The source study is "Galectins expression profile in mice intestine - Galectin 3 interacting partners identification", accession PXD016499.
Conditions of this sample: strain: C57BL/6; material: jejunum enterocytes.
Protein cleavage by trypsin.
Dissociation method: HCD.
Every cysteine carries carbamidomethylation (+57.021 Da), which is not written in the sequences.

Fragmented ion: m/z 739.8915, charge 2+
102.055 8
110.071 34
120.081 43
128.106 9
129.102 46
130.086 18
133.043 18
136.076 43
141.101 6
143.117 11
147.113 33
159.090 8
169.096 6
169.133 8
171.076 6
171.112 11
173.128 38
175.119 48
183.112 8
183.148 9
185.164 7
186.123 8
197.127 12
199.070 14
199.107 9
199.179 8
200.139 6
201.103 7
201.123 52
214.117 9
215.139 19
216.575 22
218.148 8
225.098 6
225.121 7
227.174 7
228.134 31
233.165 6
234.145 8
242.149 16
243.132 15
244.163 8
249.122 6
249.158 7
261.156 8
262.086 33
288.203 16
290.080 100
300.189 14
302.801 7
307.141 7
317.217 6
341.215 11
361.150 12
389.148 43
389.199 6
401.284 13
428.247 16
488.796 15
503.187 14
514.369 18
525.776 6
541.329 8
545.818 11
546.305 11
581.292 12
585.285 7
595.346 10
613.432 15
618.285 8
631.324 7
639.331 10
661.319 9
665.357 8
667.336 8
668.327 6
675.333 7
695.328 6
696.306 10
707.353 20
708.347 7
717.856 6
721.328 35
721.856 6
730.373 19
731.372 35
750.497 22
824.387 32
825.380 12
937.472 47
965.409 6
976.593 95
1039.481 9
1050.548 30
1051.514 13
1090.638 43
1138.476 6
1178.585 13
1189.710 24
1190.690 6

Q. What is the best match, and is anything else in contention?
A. CEVNPEHVILLR
ID confidence: 99%

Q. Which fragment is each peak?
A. {"y1": 175.119, "y2": 288.203, "y3": 401.284, "y4": 514.369, "y5": 613.432, "y6": 750.497, "y8": 976.593, "y8++": 488.796, "y9": 1090.638, "y9++": 545.818, "y10": 1189.710, "y10++": 595.346, "b2": 290.080, "b3": 389.148, "b4": 503.187, "b8": 965.409, "a1": 133.043, "a2": 262.086, "a3": 361.150, "p-NH3++": 731.372, "immonium E": 102.055, "immonium H": 110.071}
Probable second peptide in the scan: SIVQIIYDENRK, charge 2, m/z 739.41; its peaks: y1 147.113, b2 201.123, b3 300.189, b4 428.247, b5 541.329, y5 661.319, y6 824.387, y7 937.472, y8 1050.548